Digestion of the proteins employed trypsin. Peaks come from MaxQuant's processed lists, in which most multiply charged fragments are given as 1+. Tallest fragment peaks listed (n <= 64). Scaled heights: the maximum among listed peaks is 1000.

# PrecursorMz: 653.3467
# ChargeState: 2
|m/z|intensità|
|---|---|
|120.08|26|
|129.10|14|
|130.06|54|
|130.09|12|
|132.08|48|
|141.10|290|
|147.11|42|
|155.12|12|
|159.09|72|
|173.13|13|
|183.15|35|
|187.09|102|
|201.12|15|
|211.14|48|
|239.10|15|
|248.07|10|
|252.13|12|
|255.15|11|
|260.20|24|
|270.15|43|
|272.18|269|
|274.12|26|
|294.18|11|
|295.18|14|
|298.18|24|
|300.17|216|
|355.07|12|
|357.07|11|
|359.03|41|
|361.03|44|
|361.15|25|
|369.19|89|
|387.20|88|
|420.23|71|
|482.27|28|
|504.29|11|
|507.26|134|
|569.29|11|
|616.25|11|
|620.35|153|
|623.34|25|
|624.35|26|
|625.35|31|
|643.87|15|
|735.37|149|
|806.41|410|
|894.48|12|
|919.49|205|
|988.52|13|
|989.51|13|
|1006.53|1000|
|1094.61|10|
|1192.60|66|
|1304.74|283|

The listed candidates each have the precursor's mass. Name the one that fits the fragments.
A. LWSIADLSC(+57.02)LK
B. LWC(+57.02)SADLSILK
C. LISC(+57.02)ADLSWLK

LWSIADLSC(+57.02)LK (A). Series b and y, matched ions: 12 for A, 5 for B and 3 for C.

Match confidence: secure
Peak assignments: y1-18 = 129.10; y1-17 = 130.09; y1 = 147.11; W immonium = 159.09; internal-SI-28 = 173.13; internal-SI = 201.12; internal-SC(+57.02) = 248.07; y2 = 260.20; a2 = 272.18; internal-WS = 274.12; b2 = 300.17; internal-LSC(+57.02) = 361.15; b3-18 = 369.19; b3 = 387.20; y3 = 420.23; y4 = 507.26; y5 = 620.35; y6 = 735.37; y7 = 806.41; y8 = 919.49; y9-18 = 988.52; y9 = 1006.53; y10 = 1192.60